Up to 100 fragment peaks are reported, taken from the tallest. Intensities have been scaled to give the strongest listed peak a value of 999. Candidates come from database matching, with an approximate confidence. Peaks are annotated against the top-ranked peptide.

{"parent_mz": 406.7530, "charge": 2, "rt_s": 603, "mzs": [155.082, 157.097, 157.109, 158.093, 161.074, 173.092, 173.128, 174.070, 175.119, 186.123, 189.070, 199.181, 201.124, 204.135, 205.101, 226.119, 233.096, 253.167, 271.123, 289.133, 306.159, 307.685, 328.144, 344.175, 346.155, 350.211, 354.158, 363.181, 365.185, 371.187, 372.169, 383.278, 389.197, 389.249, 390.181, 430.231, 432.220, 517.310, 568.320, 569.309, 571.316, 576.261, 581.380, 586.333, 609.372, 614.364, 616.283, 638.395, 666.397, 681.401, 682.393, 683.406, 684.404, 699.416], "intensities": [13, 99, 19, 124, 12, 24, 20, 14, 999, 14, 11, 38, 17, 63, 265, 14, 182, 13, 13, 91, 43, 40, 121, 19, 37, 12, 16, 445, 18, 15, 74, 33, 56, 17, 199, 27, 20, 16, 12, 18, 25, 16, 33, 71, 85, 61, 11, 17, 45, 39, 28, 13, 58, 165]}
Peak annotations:
y(2) +GK 204.135
y(4) +PE 430.231
y(5) +R 586.333
y(6) +L 699.416
y(6)²⁺ 350.211
b(3) +ILR 383.278
b(5) +PE 609.372
b(6) +G 666.397
y(2)-H2O 186.123
y(5)-H2O 568.320
y(5)-NH3 569.309
y(6)-H2O 681.401
y(6)-NH3 682.393
a(2) 199.181
a(5) 581.380
Best match: ILRPEGK
Confidence: 50%
Close rivals: LIRPEGK, probability 50%
Leucine and isoleucine cannot be told apart here.

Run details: Species: Nicotiana benthamiana. The sample: material: leaf; treatment: biotin labelling; extract: streptavidin enrichment of biotinylated proteins. The digest was prepared with trypsin. Precursors were fragmented using HCD; instrument: Q Exactive.